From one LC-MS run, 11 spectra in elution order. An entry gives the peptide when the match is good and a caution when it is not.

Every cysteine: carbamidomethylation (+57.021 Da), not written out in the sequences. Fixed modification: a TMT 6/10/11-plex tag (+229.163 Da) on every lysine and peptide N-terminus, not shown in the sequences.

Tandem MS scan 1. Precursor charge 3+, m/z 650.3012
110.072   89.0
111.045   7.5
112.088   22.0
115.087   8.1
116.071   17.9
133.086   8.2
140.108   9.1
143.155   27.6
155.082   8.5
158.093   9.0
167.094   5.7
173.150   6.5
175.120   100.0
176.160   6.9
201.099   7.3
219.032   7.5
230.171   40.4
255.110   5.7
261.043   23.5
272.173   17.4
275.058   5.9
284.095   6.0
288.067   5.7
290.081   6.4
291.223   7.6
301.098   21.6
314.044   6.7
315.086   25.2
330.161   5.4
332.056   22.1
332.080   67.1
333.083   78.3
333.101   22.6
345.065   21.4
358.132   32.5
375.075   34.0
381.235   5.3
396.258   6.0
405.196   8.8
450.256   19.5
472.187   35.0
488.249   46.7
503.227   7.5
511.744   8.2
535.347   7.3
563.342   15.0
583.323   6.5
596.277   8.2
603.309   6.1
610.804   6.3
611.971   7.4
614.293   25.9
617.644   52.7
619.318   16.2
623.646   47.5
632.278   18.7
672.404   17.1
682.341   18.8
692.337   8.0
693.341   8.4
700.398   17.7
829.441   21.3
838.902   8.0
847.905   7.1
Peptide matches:
* YGLHEHRDGS(+79.97)PTDR (0.99)
Formula: C76[13C]4H123N25[15N]O29P
Monoisotopic mass: 1947.8791 Da
Order not fixed by the main ion series: Y1-G2, H6-D8, G9-S10, P11-D13
Annotated peaks:
110.07  imm H
112.09  imm R-NH3
158.09  y1-NH3
175.12  y1
230.17  tag ion
450.26  b2
488.25  y4
511.74  y9-H3PO4 2+
535.35  a3
563.34  b3
610.80  b8-NH3 2+
614.29  y6-H3PO4
617.64  p-H3PO4 3+
619.32  b8 2+
672.40  a4
682.34  b10-H3PO4 2+
700.40  b4
829.44  b5
838.90  b13-H3PO4 2+

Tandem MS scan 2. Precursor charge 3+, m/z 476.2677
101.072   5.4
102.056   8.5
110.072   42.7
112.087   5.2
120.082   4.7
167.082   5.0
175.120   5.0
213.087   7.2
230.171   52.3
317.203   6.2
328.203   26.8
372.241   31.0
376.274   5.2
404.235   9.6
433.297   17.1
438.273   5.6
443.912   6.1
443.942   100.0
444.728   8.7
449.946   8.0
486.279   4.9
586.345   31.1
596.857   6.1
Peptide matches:
* SSLS(+79.97)PGRGK (0.98)
Formula: C52[13C]8H106N15[15N]2O20P
Monoisotopic mass: 1425.7747 Da
Order not fixed by the main ion series: L3-S4, P5-R7
Annotated peaks:
112.09  imm R-NH3
230.17  tag ion
317.20  b1
372.24  y5 2+
376.27  y1
404.24  b2
433.30  y2
586.35  b4-H3PO4

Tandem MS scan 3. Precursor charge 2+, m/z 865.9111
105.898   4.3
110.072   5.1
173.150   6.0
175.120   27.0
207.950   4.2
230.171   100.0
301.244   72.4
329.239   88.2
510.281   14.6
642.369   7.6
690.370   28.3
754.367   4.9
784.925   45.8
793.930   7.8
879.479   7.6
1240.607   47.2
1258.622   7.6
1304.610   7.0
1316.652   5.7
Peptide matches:
* VPSEAPS(+79.97)PM(+15.99)PTHR (0.85)
* another sequence or form (0.15)
Formula: C68[13C]4H117N19[15N]O25PS
Monoisotopic mass: 1729.8062 Da
Order not fixed by the main ion series: P2-E4, A5-S7, P8-M9, P10-H12
Annotated peaks:
110.07  imm H
175.12  y1
230.17  tag ion
301.24  a1
329.24  b1
510.28  y4
642.37  b4
690.37  y6-CH4SO
754.37  y6
879.48  b7-H3PO4
1304.61  y12-H3PO4

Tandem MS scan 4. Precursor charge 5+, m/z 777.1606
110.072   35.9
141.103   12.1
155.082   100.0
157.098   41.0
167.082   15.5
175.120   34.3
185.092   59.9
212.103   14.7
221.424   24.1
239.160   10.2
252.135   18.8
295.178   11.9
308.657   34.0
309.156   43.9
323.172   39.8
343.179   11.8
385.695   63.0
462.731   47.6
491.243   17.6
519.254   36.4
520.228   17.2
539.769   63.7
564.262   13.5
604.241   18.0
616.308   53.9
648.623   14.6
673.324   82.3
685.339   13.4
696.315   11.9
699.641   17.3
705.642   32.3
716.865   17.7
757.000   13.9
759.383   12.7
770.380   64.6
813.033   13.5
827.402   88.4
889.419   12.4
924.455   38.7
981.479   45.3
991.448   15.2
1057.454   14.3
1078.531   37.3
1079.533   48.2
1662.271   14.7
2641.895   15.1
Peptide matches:
* RDS(+79.97)DM(+15.99)ASHIQQPGGHGNPGPAPSPSPGPGPGPGASER (0.75)
* RDSDM(+15.99)AS(+79.97)HIQQPGGHGNPGPAPSPSPGPGPGPGASER (0.15)
* another sequence or form (0.10)
Annotated peaks, taking the likeliest candidate:
110.07  imm H
155.08  internal-PG
157.10  internal-PS-CO
167.08  internal-PS-H2O
175.12  y1
185.09  internal-PS
212.10  internal-NP
252.14  internal-PGP
308.66  y6 2+
309.16  internal-PGPG
323.17  internal-PGPA
343.18  b4-H3PO4 2+
385.70  y8 2+
462.73  y10 2+
491.24  y11 2+
519.25  y5
520.23  internal-PGGHGN
539.77  y12 2+
564.26  b8-H3PO4 2+
604.24  b8-H2O 2+
616.31  y6
673.32  y7
770.38  y8
827.40  y9
924.46  y10
981.48  y11
1057.45  b17 2+
1078.53  y12
1079.53  y12 M+1

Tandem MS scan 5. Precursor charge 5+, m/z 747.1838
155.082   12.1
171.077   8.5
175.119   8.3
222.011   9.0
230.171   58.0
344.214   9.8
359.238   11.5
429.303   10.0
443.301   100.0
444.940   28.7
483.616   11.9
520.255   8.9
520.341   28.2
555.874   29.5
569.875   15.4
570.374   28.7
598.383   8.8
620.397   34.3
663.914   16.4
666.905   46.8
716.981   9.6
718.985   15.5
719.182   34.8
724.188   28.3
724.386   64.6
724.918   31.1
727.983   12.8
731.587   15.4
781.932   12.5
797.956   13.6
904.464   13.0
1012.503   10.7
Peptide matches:
* NLAKPGVTSTSDS(+79.97)EDEDDQEGEKKR (0.35)
* NLAKPGVTSTS(+79.97)DSEDEDDQEGEKKR (0.30)
* NLAKPGVTST(+79.97)SDSEDEDDQEGEKKR (0.15)
* NLAKPGVTS(+79.97)TSDSEDEDDQEGEKKR (0.05)
Annotated peaks, taking the likeliest candidate:
155.08  internal-PG
175.12  y1
230.17  tag ion
344.21  b1
359.24  y5 3+
429.30  a2
443.30  b4 2+
444.94  y7 3+
520.34  b6 2+
569.88  b7 2+
620.40  b8 2+
663.91  b9 2+
666.91  y7 2+
781.93  y9 2+

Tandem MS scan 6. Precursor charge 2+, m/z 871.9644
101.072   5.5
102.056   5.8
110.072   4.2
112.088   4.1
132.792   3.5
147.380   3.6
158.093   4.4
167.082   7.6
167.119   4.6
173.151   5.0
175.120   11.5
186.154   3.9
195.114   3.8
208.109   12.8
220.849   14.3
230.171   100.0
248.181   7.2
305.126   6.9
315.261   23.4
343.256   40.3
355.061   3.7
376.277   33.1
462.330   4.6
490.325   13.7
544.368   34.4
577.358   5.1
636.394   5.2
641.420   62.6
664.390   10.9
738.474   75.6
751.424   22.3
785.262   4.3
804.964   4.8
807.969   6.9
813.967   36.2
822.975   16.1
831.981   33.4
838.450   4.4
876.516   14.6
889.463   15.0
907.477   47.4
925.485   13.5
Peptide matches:
* LFSSSSS(+79.97)PPPAK (0.98)
Formula: C70[13C]8H126N15[15N]2O25P
Monoisotopic mass: 1741.9057 Da
Order not fixed by the main ion series: P10-A11
Annotated peaks:
167.12  internal-PP-CO
195.11  internal-PP
230.17  tag ion
315.26  a1
343.26  b1
376.28  y1
462.33  a2
490.33  b2
544.37  y3
577.36  b3
636.39  a4
641.42  y4
664.39  b4
738.47  y5
751.42  b5
822.98  p-H3PO4 2+
838.45  b6
907.48  b7-H3PO4

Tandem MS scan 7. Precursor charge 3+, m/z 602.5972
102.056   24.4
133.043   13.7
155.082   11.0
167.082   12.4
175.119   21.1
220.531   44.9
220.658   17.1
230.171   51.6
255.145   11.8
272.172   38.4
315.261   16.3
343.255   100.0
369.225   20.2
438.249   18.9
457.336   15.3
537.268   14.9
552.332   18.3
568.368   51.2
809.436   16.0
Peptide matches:
* LPQM(+15.99)ETDCFS(+79.97)PR (0.80)
* LPQM(+15.99)ET(+79.97)DCFSPR (0.10)
Annotated peaks, taking the likeliest candidate:
102.06  imm E
133.04  imm C(cam)
175.12  y1
230.17  tag ion
255.15  y2-NH3
272.17  y2
315.26  a1
343.26  b1
568.37  b3

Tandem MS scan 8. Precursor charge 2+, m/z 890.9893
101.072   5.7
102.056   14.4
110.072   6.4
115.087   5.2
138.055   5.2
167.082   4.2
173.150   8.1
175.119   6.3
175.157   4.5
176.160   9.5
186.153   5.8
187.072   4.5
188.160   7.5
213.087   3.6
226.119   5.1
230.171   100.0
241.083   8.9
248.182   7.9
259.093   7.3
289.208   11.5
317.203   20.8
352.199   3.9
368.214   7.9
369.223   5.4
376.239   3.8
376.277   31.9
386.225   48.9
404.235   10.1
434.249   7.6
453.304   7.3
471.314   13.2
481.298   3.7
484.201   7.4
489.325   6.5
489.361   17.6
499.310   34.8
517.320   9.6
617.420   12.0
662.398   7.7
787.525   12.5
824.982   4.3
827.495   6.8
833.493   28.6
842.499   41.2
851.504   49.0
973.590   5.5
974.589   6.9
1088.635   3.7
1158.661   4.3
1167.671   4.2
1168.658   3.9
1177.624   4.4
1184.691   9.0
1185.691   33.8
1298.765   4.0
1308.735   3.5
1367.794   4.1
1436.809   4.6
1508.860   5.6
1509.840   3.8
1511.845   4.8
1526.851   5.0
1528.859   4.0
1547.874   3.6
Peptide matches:
* SS(+79.97)LPNGEGLQLK (0.98)
Formula: C69[13C]8H132N17[15N]2O26P
Monoisotopic mass: 1779.9538 Da
Order not fixed by the main ion series: P4-N5, G6-E7, G8-L9
Annotated peaks:
101.07  imm Q
102.06  imm E
230.17  tag ion
289.21  a1
317.20  b1
376.28  y1
386.23  b2-H3PO4
484.20  b2
489.36  y2
499.31  b3-H3PO4
617.42  y3
787.53  y5
973.59  y7
1184.69  y9

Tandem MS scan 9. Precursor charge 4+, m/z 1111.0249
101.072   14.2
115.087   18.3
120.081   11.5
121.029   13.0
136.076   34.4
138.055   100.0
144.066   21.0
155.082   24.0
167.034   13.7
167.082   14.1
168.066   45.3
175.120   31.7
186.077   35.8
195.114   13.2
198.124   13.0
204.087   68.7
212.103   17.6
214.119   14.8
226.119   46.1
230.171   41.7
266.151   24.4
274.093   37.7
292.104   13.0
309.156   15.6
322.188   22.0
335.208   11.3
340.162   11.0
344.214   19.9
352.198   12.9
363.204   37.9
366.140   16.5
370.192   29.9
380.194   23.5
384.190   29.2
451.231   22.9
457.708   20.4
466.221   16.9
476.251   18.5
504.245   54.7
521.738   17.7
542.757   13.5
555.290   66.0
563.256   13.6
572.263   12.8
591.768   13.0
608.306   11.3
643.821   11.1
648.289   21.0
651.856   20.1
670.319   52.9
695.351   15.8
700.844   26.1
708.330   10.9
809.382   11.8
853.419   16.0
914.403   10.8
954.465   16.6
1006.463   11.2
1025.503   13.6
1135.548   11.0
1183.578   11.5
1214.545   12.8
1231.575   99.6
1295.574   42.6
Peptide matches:
* NCPS(+79.97)PM(+15.99)QTGAATDDSKTNLIVNYLPQNM(+15.99)TQEEFR (0.90)
Formula: C178[13C]8H297N48[15N]2O67PS3
Monoisotopic mass: 4440.0479 Da
Order not fixed by the main ion series: P3-L24, P25-M28, Q30-E31
Annotated peaks:
101.07  imm Q
120.08  imm F
136.08  imm Y
175.12  y1
226.12  y3 2+
230.17  tag ion
322.19  y2
340.16  internal-PQN
344.21  b1
451.23  y3
476.25  a2
504.25  b2
648.29  y10 2+
670.32  b4-H3PO4
708.33  y5
809.38  y6
914.40  b6-H3PO4
1006.46  y8-CH4SO
1231.58  y10-CH4SO
1295.57  y10

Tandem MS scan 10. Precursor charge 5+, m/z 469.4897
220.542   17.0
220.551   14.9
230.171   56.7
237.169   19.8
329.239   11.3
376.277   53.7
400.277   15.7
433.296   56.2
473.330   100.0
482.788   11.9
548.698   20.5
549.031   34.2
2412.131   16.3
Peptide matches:
* VAIIRT(+79.97)PPKSPATPK (0.80)
* VAIIRTPPKSPAT(+79.97)PK (0.05)
* another sequence or form (0.15)
Annotated peaks, taking the likeliest candidate:
230.17  tag ion
237.17  y2 2+
329.24  b1
376.28  y1
400.28  b2
433.30  b6-H3PO4 2+
473.33  y2

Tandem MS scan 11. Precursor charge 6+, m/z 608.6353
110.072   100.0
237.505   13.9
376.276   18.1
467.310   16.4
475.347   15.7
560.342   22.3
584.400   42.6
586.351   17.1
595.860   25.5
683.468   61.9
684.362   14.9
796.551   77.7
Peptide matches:
* LGLAVIHGEAQCTELDM(+15.99)DDGRHS(+79.97)PPM(+15.99)VK (0.80)
* LGLAVIHGEAQCT(+79.97)ELDM(+15.99)DDGRHSPPM(+15.99)VK (0.10)
Annotated peaks, taking the likeliest candidate:
110.07  imm H
376.28  y1
467.31  b7 2+
475.35  y2
560.34  b9 2+
584.40  b4
595.86  b10 2+
683.47  b5
796.55  b6

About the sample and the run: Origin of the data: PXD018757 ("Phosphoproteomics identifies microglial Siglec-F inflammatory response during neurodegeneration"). Sample species: Mus musculus. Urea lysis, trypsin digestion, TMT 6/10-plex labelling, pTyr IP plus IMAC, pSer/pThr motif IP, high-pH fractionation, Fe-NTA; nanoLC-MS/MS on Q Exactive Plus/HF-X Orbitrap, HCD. Conditions of this sample: method: TMT labelled, phosphopeptide enrichment, LC-MS/MS. The proteins were cleaved with trypsin. These are HCD spectra.